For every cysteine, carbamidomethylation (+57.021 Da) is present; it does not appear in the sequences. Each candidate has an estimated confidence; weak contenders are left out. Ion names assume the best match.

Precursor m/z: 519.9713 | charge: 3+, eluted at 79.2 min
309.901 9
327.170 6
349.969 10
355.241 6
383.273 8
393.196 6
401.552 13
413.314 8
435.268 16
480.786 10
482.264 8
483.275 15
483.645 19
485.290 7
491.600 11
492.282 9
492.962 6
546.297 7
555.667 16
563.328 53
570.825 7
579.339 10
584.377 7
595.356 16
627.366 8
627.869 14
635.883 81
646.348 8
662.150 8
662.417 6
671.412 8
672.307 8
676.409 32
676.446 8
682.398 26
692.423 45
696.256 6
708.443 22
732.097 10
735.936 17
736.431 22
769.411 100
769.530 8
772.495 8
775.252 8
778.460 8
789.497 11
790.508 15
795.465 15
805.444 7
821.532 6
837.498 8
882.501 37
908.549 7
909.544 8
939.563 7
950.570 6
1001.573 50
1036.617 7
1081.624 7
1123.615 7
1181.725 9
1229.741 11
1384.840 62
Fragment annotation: 383.273 = int. ILR, 435.268 = y3, 492.282 = y8-H2O(2+), 546.297 = y4-NH3, 563.328 = y4, 570.825 = y9-NH3(2+), 579.339 = y9(2+), 627.366 = y10-NH3(2+), 635.883 = y10(2+), 676.409 = y5, 692.423 = y11(2+), 735.936 = y12(2+), 769.411 = b7, 789.497 = y6, 882.501 = b8, 1001.573 = y8
Ranking: {"SSILRPDLIQIFR": 0.99}
Calculated monoisotopic mass: 1556.9039 Da; Mass error: -7.6 ppm; Share of listed intensity explained: 48%; Bond coverage: 9 of 12; Residues the ladder does not order: P6-D7, I11-R13

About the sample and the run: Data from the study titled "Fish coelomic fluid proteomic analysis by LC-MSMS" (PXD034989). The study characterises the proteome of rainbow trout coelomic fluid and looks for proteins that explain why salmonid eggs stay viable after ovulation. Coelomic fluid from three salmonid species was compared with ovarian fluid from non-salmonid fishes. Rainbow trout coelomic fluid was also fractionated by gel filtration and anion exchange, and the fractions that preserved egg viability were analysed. Proteolysis: trypsin. Note that the instrument was timsTOF Pro.